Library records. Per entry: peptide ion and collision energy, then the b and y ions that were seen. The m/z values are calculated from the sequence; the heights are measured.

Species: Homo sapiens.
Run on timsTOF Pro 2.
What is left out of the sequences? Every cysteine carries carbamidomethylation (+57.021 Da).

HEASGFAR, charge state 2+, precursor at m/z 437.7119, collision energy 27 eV
mass_to_charge = 246.156 intensity = 0.046 ann = y2
mass_to_charge = 267.109 intensity = 0.290 ann = b2
mass_to_charge = 338.146 intensity = 0.100 ann = b3
mass_to_charge = 393.224 intensity = 0.066 ann = y3
mass_to_charge = 425.178 intensity = 0.047 ann = b4
mass_to_charge = 450.246 intensity = 0.105 ann = y4
mass_to_charge = 482.199 intensity = 0.083 ann = b5
mass_to_charge = 537.278 intensity = 0.251 ann = y5
mass_to_charge = 608.315 intensity = 0.819 ann = y6
mass_to_charge = 629.268 intensity = 0.136 ann = b6
mass_to_charge = 700.305 intensity = 0.034 ann = b7
mass_to_charge = 737.358 intensity = 1.000 ann = y7

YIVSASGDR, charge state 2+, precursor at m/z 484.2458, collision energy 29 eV
mass_to_charge = 277.155 intensity = 0.307 ann = b2
mass_to_charge = 290.146 intensity = 0.234 ann = y2
mass_to_charge = 347.167 intensity = 0.270 ann = y3
mass_to_charge = 376.223 intensity = 0.336 ann = b3
mass_to_charge = 434.199 intensity = 0.219 ann = y4
mass_to_charge = 505.237 intensity = 0.328 ann = y5
mass_to_charge = 592.269 intensity = 1.000 ann = y6
mass_to_charge = 691.337 intensity = 0.649 ann = y7
mass_to_charge = 804.421 intensity = 0.314 ann = y8

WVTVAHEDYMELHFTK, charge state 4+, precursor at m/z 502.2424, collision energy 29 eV
mass_to_charge = 248.160 intensity = 1.000 ann = y2
mass_to_charge = 323.190 intensity = 0.663 ann = y5(2+)
mass_to_charge = 395.229 intensity = 0.109 ann = y3
mass_to_charge = 453.231 intensity = 0.685 ann = y7(2+)
mass_to_charge = 532.288 intensity = 0.109 ann = y4
mass_to_charge = 645.372 intensity = 0.141 ann = y5
mass_to_charge = 725.327 intensity = 0.304 ann = y11(2+)
mass_to_charge = 737.837 intensity = 0.413 ann = b12(2+)
mass_to_charge = 760.846 intensity = 0.109 ann = y12(2+)
mass_to_charge = 774.414 intensity = 0.120 ann = y6
mass_to_charge = 905.455 intensity = 0.533 ann = y7

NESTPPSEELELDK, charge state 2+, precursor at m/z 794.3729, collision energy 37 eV
mass_to_charge = 244.093 intensity = 0.780 ann = b2
mass_to_charge = 331.125 intensity = 0.760 ann = b3
mass_to_charge = 375.224 intensity = 0.440 ann = y3
mass_to_charge = 432.173 intensity = 0.220 ann = b4
mass_to_charge = 504.266 intensity = 0.300 ann = y4
mass_to_charge = 617.350 intensity = 0.700 ann = y5
mass_to_charge = 626.278 intensity = 0.220 ann = b6
mass_to_charge = 746.393 intensity = 1.000 ann = y6
mass_to_charge = 875.436 intensity = 0.600 ann = y7
mass_to_charge = 962.468 intensity = 0.460 ann = y8
mass_to_charge = 1059.520 intensity = 0.680 ann = y9
mass_to_charge = 1156.573 intensity = 0.220 ann = y10
mass_to_charge = 1344.653 intensity = 0.200 ann = y12

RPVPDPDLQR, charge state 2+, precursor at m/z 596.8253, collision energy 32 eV
mass_to_charge = 416.262 intensity = 0.491 ann = y3
mass_to_charge = 450.282 intensity = 0.456 ann = b4
mass_to_charge = 565.309 intensity = 1.000 ann = b5
mass_to_charge = 628.341 intensity = 0.719 ann = y5
mass_to_charge = 777.389 intensity = 0.404 ann = b7
mass_to_charge = 840.421 intensity = 0.175 ann = y7
mass_to_charge = 1036.542 intensity = 0.368 ann = y9

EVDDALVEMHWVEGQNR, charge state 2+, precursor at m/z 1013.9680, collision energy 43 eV
mass_to_charge = 417.220 intensity = 0.543 ann = y3
mass_to_charge = 459.172 intensity = 0.978 ann = b4
mass_to_charge = 474.242 intensity = 0.239 ann = y4
mass_to_charge = 530.209 intensity = 0.217 ann = b5
mass_to_charge = 603.284 intensity = 1.000 ann = y5
mass_to_charge = 643.293 intensity = 0.500 ann = b6
mass_to_charge = 702.353 intensity = 0.870 ann = y6
mass_to_charge = 742.362 intensity = 0.870 ann = b7
mass_to_charge = 888.432 intensity = 0.609 ann = y7
mass_to_charge = 1156.532 intensity = 0.261 ann = y9